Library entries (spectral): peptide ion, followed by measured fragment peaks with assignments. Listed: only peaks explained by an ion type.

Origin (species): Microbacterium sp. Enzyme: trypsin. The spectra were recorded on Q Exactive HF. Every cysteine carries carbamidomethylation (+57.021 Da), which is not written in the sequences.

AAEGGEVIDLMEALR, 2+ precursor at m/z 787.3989
115.09   592 = a(2); 143.08   767 = b(2)
175.12   307 = y(1); 732.41   651 = y(6)
847.44   1000 = y(7); 960.52   815 = y(8)
1059.59   296 = y(9); 1245.64   203 = y(11)
1302.68   742 = y(12)
Chance of being right: 99%

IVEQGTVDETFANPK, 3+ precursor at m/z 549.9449
120.08   1000 = imm F; 129.10   535 = y(1)-H2O
147.11   367 = y(1); 185.17   824 = a(2)
186.09   116 = int QG; 213.16   413 = b(2)
215.10   206 = int VD; 217.08   116 = int DE-CO
226.15   139 = y(2)-H2O; 244.17   913 = y(2)
245.08   120 = int DE; 341.18   147 = y(3)-NH3
358.21   164 = y(3); 429.25   601 = y(4)
576.31   377 = y(5); 677.36   334 = y(6)
921.44   127 = y(8)
Chance of being right: 99%

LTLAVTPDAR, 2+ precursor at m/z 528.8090
86.10   1000 = imm L/I; 157.13   102 = int LA-CO
175.12   164 = y(1); 185.13   167 = int LA
187.14   262 = a(2); 197.13   173 = b(2)-H2O
201.12   36 = int VT; 215.14   217 = b(2)
246.16   376 = y(2); 286.18   48 = int TLA
310.21   134 = b(3)-H2O; 441.21   29 = y(4)-NH3
458.24   86 = y(4); 559.28   130 = y(5)
658.35   132 = y(6); 729.39   133 = y(7)
842.48   53 = y(8)
Chance of being right: 99%